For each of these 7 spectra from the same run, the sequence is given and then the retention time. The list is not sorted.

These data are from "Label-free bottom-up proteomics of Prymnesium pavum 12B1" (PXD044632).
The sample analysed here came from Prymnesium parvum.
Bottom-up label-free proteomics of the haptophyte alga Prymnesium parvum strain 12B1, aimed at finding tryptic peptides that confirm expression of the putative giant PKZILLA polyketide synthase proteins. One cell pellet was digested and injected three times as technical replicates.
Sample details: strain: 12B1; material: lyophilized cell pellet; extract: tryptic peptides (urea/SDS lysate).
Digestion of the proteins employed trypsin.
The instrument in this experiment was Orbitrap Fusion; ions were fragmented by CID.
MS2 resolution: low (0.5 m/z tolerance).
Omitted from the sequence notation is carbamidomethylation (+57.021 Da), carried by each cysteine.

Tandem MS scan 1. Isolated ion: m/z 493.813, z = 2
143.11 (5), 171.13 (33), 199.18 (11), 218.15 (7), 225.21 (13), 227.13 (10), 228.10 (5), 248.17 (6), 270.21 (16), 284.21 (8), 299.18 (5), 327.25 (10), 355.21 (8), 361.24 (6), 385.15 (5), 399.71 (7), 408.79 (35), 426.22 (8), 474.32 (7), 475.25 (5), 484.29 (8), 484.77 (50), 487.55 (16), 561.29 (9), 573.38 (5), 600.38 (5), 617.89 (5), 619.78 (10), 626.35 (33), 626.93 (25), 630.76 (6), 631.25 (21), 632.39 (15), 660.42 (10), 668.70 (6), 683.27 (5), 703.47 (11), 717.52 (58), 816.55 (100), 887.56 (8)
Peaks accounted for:
816.55 → y8
717.52 → y7
484.77 → p-H2O^2
408.79 → y8^2
626.35 → b7
171.13 → b2
270.21 → b3
660.42 → y6
327.25 → b4
887.56 → y9
474.32 → y4
361.24 → y3
248.17 → y2
143.11 → a2
573.38 → y5
299.18 → a4
Shortlist:
1. VAVGSVIITK: confident, 99%
Retention time: 59.9 min

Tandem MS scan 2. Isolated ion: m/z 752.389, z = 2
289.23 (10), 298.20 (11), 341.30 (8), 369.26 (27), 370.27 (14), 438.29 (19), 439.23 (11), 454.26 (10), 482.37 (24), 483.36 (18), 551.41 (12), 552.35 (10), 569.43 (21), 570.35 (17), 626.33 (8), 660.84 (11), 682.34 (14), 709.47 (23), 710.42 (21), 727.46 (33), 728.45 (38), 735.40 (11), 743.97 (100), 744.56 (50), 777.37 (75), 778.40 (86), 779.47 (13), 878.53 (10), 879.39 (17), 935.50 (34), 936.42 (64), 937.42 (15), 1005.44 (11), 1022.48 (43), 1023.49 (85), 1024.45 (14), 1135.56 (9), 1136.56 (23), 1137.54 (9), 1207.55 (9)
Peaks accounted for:
777.37 → y6
1022.48 → y9
935.50 → y8
727.46 → b8
369.26 → b4
482.37 → b5
709.47 → b8-H2O
569.43 → b6
551.41 → b6-H2O
298.20 → b3
1005.44 → y9-NH3
878.53 → y7
289.23 → y2
1135.56 → y10
626.33 → b7
341.30 → a4
Shortlist:
1. LALALSGTPFEDNR: confident, 99%
Retention time: 92.8 min

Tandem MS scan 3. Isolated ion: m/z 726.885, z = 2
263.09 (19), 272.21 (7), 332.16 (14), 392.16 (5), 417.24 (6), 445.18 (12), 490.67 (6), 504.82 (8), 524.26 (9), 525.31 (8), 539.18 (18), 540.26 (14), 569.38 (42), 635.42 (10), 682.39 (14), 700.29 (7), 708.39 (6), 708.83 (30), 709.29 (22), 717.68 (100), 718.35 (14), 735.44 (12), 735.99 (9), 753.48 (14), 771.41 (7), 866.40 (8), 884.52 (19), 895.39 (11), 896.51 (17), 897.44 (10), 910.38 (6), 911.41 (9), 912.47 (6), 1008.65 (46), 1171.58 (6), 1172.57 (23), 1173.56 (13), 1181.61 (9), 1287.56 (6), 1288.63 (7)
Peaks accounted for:
717.68 → p-H2O^2
1008.65 → y10
569.38 → y5
884.52 → b9
682.39 → y6
332.16 → b3
753.48 → y7
445.18 → b4
735.44 → y7-H2O
911.41 → y9
1181.61 → b12
524.26 → b5-H2O
504.82 → y10^2
866.40 → b9-H2O
700.29 → b7
272.21 → y2
771.41 → b8
912.47 → y9 isotope
417.24 → a4
Shortlist:
1. SEDLPSAALPTVPR: confident, 99%
Retention time: 80.2 min

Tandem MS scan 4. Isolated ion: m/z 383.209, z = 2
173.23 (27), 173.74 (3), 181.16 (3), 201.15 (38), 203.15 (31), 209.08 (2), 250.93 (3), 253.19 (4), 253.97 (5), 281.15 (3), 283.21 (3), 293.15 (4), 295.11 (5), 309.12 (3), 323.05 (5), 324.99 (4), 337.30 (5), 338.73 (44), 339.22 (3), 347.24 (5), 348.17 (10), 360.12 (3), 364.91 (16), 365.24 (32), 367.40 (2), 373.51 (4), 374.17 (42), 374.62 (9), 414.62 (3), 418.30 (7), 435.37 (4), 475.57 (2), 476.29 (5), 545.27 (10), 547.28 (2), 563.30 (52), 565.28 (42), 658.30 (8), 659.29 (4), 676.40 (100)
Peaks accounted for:
676.40 → b6
563.30 → b5
374.17 → p-H2O^2
565.28 → y5
201.15 → b2
203.15 → y2
173.23 → a2
348.17 → b3
545.27 → b5-H2O
658.30 → b6-H2O
418.30 → y4
435.37 → b4
547.28 → y5-H2O
Shortlist:
1. SLFSQLA: confident, 99%
Retention time: 98.7 min

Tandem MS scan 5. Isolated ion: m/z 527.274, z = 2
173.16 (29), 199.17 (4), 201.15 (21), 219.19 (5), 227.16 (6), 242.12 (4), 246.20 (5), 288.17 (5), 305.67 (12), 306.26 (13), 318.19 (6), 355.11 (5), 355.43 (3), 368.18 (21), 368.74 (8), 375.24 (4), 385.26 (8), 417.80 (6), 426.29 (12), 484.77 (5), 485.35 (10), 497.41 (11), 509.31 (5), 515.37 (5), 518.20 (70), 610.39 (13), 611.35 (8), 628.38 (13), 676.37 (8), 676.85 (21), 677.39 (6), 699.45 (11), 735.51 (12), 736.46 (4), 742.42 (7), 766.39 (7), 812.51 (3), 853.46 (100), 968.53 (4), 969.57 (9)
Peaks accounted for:
853.46 → y7
518.20 → p-H2O^2
173.16 → a2
201.15 → b2
385.26 → b4-H2O
766.39 → y6
288.17 → b3
246.20 → y2
Shortlist:
1. SLSDYLEVK: confident, 98%
Retention time: 82.4 min

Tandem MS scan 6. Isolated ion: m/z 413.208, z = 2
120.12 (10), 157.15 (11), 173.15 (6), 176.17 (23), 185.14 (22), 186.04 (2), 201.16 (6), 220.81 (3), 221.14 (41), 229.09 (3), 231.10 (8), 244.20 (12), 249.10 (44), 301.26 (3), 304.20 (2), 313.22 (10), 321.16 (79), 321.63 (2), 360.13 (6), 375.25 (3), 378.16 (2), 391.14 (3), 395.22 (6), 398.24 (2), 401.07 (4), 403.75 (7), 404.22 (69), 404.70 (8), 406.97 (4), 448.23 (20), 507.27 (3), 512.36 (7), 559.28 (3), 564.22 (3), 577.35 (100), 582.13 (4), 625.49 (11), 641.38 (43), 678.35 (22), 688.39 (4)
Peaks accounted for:
577.35 → y5
404.22 → p-H2O^2
249.10 → b2
221.14 → a2
678.35 → y6
448.23 → y4
244.20 → y2
231.10 → b2-H2O
360.13 → b3-H2O
582.13 → b5
559.28 → y5-H2O
391.14 → y3
564.22 → b5-H2O
378.16 → b3
Shortlist:
1. FTEGFPK: confident, 99%
Retention time: 48.3 min

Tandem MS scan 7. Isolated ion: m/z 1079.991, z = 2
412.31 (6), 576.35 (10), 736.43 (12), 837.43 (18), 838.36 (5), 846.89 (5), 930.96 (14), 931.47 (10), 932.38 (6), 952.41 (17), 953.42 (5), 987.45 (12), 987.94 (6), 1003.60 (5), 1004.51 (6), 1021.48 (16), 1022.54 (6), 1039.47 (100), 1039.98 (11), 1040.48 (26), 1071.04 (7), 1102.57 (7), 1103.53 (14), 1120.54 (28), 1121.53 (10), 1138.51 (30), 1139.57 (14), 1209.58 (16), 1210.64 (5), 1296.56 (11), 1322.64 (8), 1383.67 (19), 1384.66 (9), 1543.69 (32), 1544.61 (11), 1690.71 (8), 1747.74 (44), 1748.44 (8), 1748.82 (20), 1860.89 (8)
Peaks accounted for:
1039.47 → y9
1747.74 → y16
1543.69 → y14
1138.51 → y10
1120.54 → b11
1383.67 → y13
837.43 → y7
952.41 → y8
1209.58 → y11
1021.48 → b10
1103.53 → b11-NH3
930.96 → y17^2
1139.57 → y10 isotope
987.45 → y18^2
736.43 → y6
1296.56 → y12
1544.61 → y14 isotope
576.35 → y5
1384.66 → y13 isotope
1322.64 → b13
1690.71 → y15
1860.89 → y17
1102.57 → b11-H2O
1071.04 → p-H2O^2
1004.51 → b10-NH3
412.31 → b4
838.36 → y7 isotope
1003.60 → b10-H2O
953.42 → y8 isotope
1210.64 → y11 isotope
Shortlist:
1. NALIGFCSSAVSDTCSNSLR: confident, 99%
Retention time: 86.5 min